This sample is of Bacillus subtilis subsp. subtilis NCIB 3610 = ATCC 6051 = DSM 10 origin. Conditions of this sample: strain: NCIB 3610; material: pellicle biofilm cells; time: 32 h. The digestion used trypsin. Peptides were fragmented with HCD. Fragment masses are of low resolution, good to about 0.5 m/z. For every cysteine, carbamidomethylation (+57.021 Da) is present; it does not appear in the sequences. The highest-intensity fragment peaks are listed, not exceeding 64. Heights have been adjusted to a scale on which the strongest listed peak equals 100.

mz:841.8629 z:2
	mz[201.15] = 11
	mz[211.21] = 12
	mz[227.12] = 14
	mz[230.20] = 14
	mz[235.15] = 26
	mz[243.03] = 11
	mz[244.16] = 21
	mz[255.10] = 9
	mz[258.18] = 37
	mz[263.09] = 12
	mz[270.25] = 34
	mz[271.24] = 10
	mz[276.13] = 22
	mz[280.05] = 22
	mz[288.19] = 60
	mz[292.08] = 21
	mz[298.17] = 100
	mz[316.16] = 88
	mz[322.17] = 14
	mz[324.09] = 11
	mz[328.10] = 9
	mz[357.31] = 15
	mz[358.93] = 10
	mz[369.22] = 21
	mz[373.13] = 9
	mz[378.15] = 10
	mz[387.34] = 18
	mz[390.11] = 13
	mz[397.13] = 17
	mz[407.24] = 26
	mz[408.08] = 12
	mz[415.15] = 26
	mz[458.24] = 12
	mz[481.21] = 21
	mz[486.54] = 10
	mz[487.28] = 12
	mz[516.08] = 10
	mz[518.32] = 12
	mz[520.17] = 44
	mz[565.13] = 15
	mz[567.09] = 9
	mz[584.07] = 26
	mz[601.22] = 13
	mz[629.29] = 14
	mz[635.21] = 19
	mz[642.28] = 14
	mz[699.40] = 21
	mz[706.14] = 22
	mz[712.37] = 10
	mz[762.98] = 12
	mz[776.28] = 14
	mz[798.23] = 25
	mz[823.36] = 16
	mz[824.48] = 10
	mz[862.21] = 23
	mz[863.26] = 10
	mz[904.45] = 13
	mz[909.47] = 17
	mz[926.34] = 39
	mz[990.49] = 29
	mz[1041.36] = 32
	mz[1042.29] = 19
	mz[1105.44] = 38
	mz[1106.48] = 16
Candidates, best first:
* EWVYDQYDYM(ox)VR | 99%
Modified residues: oxidation on M10; Formula: C77H103N17O24S; Calculated monoisotopic mass: 1681.7083 Da; Error: +1.8 ppm; Share of listed intensity explained: 34%; Bonds covered: 7 of 11; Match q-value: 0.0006; Protein match: Phosphoribosylformylglycinamidine synthase subunit PurL (purL, P12042); Position in protein: 424-435; Protein's organism: Bacillus subtilis; Neutral mass: 1681.711 Da; Stretches of unproven order: E1-W2, Y9-R12
Annotated peaks: 584.07 -> y4; 699.40 -> y5; 862.21 -> y6; 990.49 -> y7; 1105.44 -> y8; 316.16 -> b2; 415.15 -> b3; 298.17 -> b2-H2O; 397.13 -> b3-H2O; 288.19 -> a2; 863.26 -> y6 isotope; 1106.48 -> y8 isotope